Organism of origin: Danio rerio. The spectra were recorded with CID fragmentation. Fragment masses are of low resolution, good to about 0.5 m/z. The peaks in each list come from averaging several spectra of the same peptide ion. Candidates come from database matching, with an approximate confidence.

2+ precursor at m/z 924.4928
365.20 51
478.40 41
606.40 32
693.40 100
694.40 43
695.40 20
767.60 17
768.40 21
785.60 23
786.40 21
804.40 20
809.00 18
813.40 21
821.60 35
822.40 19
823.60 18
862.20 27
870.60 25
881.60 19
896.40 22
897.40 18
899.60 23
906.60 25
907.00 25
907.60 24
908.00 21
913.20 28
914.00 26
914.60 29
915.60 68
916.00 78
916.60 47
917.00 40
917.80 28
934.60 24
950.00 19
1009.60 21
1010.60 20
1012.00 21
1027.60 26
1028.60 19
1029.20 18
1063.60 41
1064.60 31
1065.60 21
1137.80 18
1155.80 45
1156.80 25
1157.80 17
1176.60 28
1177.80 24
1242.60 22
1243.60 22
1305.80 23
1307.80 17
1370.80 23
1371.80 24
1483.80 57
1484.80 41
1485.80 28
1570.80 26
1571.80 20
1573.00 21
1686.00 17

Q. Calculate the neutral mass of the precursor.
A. From (m/z − 1.00728) × 2 we get 1846.971 Da.

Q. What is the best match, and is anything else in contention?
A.
* TLQSLEIELQSQLSMK, high, 99%

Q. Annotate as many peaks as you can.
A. 365.20 is y3 | 478.40 is y4 | 606.40 is y5 | 693.40 is y6 | 821.60 is y7 | 934.60 is y8 | 1063.60 is y9 | 1176.60 is y10 | 1305.80 is y11 | 785.60 is b7 | 914.60 is b8 | 1027.60 is b9 | 1155.80 is b10 | 1242.60 is b11 | 1370.80 is b12 | 1483.80 is b13 | 1570.80 is b14 | 804.40 is y7-NH3 | 767.60 is b7-H2O | 768.40 is b7-NH3 | 896.40 is b8-H2O | 1009.60 is b9-H2O | 1137.80 is b10-H2O | 915.60 is p-H2O^2+ | 694.40 is y6 M+1 | 822.40 is y7 M+1 | 1028.60 is b9 M+1 | 1064.60 is y9 M+1 | 1156.80 is b10 M+1 | 1371.80 is b12 M+1 | 1484.80 is b13 M+1 | 1571.80 is b14 M+1

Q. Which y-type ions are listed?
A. y3, y4, y5, y6, y7, y8, y9, y10 and y11.

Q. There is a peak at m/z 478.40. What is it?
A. Ion: y4. m/z: 478.40. Corresponds to the last 4 residues (LSMK), charge 1+.

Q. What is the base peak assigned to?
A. m/z 693.40 corresponds to y6, i.e. the last 6 residues (SQLSMK), charge 1+.